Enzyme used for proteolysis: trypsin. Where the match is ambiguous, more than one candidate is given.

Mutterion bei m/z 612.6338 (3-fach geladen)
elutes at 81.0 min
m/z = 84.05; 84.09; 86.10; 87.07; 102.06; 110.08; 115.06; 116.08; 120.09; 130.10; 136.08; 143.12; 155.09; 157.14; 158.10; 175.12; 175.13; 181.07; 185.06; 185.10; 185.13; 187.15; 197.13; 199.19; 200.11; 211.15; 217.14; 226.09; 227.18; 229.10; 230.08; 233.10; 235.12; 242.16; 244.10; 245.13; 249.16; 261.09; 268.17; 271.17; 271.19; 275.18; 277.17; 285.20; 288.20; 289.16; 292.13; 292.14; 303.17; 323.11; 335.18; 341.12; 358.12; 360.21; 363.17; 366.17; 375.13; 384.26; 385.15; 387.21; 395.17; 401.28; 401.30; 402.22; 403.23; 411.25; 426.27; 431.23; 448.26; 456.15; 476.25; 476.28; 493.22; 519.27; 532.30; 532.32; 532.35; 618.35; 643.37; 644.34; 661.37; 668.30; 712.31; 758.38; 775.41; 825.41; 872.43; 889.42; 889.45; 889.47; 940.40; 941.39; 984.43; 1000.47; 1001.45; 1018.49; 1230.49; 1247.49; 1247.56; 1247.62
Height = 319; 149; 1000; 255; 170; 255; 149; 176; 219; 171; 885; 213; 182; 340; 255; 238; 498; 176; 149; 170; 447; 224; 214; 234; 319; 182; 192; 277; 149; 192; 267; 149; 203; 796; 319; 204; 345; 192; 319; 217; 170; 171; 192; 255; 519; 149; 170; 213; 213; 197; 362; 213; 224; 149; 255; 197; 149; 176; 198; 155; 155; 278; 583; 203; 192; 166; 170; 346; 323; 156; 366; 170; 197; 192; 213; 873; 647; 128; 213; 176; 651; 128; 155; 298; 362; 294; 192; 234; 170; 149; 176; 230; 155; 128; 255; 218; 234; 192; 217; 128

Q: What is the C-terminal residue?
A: It is arginine (R).

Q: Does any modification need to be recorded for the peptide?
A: None.

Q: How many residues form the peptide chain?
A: 17 amino acid residues.

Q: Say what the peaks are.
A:
175.12 → y1
288.20 → y2
401.28 → y3
532.32 → y4
661.37 → y5
775.41 → y6
889.45 → y7
1018.49 → y8
1247.56 → y11
476.25 → b5
271.17 → y2-NH3
384.26 → y3-NH3
644.34 → y5-NH3
758.38 → y6-NH3
872.43 → y7-NH3
1000.47 → y8-H2O
1001.45 → y8-NH3
448.26 → a5
292.13 → GAY internal
375.13 → NEM internal

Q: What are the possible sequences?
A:
* LAGAYLGGDENNEMLIR [firm, 99%]

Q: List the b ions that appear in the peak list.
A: b5.

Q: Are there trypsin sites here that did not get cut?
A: There are none.

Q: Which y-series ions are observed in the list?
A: y1, y2, y3, y4, y5, y6, y7, y8 and y11.